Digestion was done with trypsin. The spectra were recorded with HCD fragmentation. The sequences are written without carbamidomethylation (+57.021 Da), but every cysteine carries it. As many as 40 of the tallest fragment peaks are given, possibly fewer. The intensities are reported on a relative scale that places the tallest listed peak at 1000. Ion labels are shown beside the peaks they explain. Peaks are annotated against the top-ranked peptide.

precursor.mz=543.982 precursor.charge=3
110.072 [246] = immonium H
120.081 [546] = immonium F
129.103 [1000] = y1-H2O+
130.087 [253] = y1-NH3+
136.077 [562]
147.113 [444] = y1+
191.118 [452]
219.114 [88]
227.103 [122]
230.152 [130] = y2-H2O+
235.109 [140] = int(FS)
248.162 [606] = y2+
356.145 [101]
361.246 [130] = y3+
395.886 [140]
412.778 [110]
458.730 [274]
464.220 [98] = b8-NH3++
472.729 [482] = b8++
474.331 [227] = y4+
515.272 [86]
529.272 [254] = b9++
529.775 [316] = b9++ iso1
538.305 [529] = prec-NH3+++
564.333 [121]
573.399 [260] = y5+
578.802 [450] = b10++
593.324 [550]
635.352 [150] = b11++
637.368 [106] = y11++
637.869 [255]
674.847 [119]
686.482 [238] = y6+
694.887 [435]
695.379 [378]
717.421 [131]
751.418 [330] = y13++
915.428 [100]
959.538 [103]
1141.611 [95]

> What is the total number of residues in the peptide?
The peptide has 14 residues.

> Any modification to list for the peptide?
Yes - deamidation on N3.

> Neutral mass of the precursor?
It comes to 1628.924 Da, via (m/z − 1.00728) × 3.

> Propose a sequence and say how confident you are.
KLN[+0.9840]FSESHLVIITK (prob. 99%)

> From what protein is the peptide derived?
Polypeptide N-acetylgalactosaminyltransferase 5 (GALNT5, Q7Z7M9), residues 314 to 327.

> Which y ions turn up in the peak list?
y1, y2, y3, y4, y5, y6, y11 and y13.